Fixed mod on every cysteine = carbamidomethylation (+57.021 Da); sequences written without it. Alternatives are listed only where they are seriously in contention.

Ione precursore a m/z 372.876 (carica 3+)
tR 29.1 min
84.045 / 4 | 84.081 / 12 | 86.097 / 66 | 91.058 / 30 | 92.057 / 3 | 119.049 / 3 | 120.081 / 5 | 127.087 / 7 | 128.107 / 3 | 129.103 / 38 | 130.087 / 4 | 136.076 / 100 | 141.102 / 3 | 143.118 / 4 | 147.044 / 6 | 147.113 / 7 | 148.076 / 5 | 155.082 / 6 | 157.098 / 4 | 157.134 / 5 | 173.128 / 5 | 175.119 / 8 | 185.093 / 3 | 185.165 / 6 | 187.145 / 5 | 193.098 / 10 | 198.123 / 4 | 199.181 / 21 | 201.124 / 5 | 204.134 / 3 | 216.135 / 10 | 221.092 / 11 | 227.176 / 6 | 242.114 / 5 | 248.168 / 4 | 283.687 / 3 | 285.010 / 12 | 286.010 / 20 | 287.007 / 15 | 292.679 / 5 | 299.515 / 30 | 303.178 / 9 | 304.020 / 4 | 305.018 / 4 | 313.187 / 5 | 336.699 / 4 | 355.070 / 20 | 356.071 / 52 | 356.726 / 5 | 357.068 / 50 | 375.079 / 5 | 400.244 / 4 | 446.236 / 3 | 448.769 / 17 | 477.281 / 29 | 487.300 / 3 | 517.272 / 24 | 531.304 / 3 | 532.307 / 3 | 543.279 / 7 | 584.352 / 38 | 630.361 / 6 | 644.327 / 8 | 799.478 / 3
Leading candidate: YGPSKPLAGAR (0.99)
Monoisotopic mass: 1115.6087 Da; Share of listed intensity explained: 44%; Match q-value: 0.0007; Organism: Pristionchus pacificus; Stretches of unproven order: L7-A8, G9-A10
Ion assignments:
ion	m/z
Imm-K-17	84.081
Imm-L/I	86.097
Imm-Y	136.076
y1	175.119
a2	193.098
b2	221.092
int(GPS)	242.114
y6^2	292.679
y9^3	299.515
y3	303.178
int(PSK)	313.187
y7^2	356.726
y8^2	400.244
y9^2	448.769
y10^2	477.281
y5	487.300
y6	584.352
y8	799.478

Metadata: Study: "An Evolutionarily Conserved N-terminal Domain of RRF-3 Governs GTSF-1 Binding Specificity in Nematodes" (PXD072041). Species in the dataset: Caenorhabditis briggsae and Pristionchus pacificus. Recorded for this sample: material: whole animals (gravid adults); genotype: wild type; treatment: IgG control (rabbit IgG); time: adult; extract: immunoprecipitation. Proteolysis: trypsin. The instrument in this experiment was Q Exactive Plus; ions were fragmented by HCD.